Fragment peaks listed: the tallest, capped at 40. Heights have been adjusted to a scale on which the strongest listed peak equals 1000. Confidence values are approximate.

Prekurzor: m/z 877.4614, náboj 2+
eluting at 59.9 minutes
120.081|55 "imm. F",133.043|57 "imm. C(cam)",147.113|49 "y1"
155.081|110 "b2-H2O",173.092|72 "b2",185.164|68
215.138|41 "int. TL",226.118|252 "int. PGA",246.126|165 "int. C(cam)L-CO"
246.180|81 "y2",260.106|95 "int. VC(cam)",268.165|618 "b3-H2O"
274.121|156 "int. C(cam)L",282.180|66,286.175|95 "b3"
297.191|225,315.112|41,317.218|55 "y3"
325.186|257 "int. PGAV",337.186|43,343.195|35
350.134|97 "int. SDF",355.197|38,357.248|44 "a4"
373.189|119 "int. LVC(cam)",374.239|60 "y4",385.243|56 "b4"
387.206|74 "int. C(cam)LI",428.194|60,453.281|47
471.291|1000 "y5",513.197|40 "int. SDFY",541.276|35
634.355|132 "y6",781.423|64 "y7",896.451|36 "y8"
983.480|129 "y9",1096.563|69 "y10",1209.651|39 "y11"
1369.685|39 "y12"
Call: ATLVC(cam)LISDFYPGAVK
Estimated probability: 0.99
Modified residues: carbamidomethylation on C5
Precursor mass error: -2.2 ppm
Intensity explained: 86%
Bond coverage: 14 of 15
Residues whose order the peaks leave open: A1-T2

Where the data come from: Sample conditions: run type: standard. Ions fragmented via HCD. Sample: chemically synthesised peptides.